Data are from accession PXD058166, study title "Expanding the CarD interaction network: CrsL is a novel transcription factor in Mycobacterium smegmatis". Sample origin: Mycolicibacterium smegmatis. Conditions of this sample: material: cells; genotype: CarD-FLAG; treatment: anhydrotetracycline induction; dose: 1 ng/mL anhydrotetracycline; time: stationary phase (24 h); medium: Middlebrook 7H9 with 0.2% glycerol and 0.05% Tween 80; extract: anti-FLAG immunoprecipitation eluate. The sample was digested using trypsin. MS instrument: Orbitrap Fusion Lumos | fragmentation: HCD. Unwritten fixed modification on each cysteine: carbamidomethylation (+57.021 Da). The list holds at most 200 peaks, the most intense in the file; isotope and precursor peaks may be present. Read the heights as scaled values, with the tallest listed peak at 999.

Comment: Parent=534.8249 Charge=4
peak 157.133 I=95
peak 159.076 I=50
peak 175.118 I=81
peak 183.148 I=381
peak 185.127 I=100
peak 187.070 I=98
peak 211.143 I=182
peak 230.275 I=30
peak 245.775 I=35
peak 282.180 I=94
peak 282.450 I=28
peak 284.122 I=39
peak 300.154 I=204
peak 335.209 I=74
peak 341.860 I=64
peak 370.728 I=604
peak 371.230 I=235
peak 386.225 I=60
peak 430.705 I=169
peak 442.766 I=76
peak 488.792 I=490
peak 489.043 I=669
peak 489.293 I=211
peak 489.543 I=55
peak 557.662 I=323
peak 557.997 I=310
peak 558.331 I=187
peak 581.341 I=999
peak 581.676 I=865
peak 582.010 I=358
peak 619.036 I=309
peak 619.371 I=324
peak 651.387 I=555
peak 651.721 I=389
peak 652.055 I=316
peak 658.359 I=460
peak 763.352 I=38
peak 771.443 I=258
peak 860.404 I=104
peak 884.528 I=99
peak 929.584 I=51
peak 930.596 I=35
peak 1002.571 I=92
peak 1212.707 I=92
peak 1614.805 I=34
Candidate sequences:
- LAPIAPVRPVVPADAPGALRR (90%)
PTMs: none | Chemical formula: C97H166N30O24 | Precursor error: +0.6 ppm | Matched intensity: 82% | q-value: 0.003 | Protein: Cholesterol oxidase (MSMEG_1604, A0QSU5) | Residues: 548-568 | Observed mass: 2135.270 Da
Assignments: 581.341 -> y17^3+, 581.676 -> y17^3+ M+1, 489.043 -> y19^4+ M+1, 370.728 -> y7^2+, 651.387 -> y19^3+, 488.792 -> y19^4+, 651.721 -> y19^3+ M+1, 183.148 -> internal-PI-CO, 582.010 -> y17^3+ M+2, 619.371 -> y18^3+ M+1, 557.662 -> y16^3+, 652.055 -> y19^3+ M+2, 557.997 -> y16^3+ M+1, 619.036 -> y18^3+, 371.230 -> y7^2+ M+1, 489.293 -> y19^4+ M+2, 558.331 -> y16^3+ M+2, 211.143 -> internal-PI, 185.127 -> b2, 187.070 -> internal-AD, 157.133 -> a2, 282.180 -> b3, 175.118 -> y1, 335.209 -> y6^2+, 341.860 -> y10^3+, 489.543 -> y19^4+ M+3, 159.076 -> internal-AD-CO, 284.122 -> internal-PAD